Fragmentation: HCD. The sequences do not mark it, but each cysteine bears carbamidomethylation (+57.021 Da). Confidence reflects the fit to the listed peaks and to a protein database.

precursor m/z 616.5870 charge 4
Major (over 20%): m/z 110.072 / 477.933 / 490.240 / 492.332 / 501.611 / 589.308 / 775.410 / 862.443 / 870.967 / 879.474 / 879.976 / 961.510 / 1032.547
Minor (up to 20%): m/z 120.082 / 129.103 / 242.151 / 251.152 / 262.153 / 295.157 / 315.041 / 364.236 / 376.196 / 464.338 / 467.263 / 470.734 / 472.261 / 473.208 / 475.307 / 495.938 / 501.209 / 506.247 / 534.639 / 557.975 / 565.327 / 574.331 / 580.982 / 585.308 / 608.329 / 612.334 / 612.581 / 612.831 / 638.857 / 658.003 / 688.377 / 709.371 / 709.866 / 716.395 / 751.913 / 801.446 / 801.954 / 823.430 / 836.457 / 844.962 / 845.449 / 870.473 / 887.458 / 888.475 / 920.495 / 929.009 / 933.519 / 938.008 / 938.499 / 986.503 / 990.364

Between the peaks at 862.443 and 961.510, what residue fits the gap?
The residue mass of valine (V) is 99.068, which matches the gap of 99.067.

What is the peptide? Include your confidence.
KLIHPTENITFHAVSSVVNNSR
Assignment confidence: confident
Lower-ranked matches: n/a

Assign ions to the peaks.
- 110.072: immonium H
- 120.082: immonium F
- 251.152: int. IH
- 262.153: y(2)
- 295.157: y(5)^2+
- 364.236: int. LIH
- 376.196: y(3)
- 464.338: a(4)
- 467.263: b(8)^2+
- 473.208: y(4)-17
- 475.307: b(4)-17
- 477.933: b(12)^3+
- 490.240: y(4)
- 492.332: b(4)
- 501.611: b(13)^3+
- 534.639: b(14)^3+
- 565.327: b(10)-18^2+
- 574.331: b(10)^2+
- 585.308: y(11)^2+
- 589.308: y(5)
- 612.334: precursor-17^4+
- 612.581: precursor-17^4+ isotope
- 612.831: precursor-17^4+ 2nd isotope
- 638.857: b(11)-18^2+
- 658.003: y(18)^3+
- 688.377: y(6)
- 709.371: y(13)^2+
- 716.395: b(12)^2+
- 751.913: b(13)^2+
- 775.410: y(7)
- 801.446: b(14)^2+
- 801.954: b(14)^2+ isotope
- 836.457: b(15)-17^2+
- 844.962: b(15)^2+
- 862.443: y(8)
- 879.474: b(16)-18^2+
- 879.976: b(16)-18^2+ isotope
- 887.458: y(16)^2+
- 888.475: b(16)^2+
- 929.009: b(17)-18^2+
- 933.519: b(8)
- 938.008: b(17)^2+
- 961.510: y(9)
- 986.503: y(18)^2+
- 1032.547: y(10)